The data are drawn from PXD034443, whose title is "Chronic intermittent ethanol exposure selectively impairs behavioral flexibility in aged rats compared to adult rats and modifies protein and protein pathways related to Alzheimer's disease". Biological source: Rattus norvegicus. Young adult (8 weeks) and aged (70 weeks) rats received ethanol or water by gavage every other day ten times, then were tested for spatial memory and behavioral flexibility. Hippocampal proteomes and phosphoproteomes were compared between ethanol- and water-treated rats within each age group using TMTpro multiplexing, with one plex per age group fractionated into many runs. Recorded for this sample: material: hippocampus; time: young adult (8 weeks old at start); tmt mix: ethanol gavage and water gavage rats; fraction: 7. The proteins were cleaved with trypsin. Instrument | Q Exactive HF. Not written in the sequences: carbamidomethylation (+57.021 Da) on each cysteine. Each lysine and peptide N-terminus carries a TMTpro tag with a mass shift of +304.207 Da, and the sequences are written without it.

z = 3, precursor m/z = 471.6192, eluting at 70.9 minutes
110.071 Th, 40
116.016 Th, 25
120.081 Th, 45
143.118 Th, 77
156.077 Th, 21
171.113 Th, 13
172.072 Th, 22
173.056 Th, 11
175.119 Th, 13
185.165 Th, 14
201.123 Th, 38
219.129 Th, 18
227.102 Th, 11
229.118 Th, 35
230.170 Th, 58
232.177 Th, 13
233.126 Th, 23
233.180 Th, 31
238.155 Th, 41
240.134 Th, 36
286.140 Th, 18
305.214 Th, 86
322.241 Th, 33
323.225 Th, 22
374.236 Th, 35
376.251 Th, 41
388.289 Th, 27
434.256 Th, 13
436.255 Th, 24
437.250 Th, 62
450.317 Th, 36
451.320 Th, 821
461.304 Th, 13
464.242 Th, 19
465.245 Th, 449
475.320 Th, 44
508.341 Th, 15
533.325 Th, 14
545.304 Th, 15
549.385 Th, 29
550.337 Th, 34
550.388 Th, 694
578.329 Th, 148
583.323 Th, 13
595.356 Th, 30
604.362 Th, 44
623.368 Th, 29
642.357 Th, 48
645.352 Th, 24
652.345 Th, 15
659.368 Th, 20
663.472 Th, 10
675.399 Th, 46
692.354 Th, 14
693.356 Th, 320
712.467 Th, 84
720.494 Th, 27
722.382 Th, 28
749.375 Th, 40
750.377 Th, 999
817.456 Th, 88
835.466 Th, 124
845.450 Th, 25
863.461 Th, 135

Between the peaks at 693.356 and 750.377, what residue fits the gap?
A gap of 57.021 fits glycine (G), residue mass 57.021.

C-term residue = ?
Lysine (K)

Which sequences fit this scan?
CLDGIVK [0.99]

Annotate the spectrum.
int(GI-28) 143.118 | int(GI) 171.113 | int(DG) 173.056 | int(LD-28) 201.123 | int(LD) 229.118 | int(LDG) 286.140 | cleaved tag 305.214 | a(1) 437.250 | y(1) 451.320 | b(1) 465.245 | a(2) 550.337 | y(2) 550.388 | b(2) 578.329 | y(3) 663.472 | b(3) 693.356 | y(4) 720.494 | a(4) 722.382 | b(4) 750.377 | a(5) 835.466 | b(5)-18 845.450 | b(5) 863.461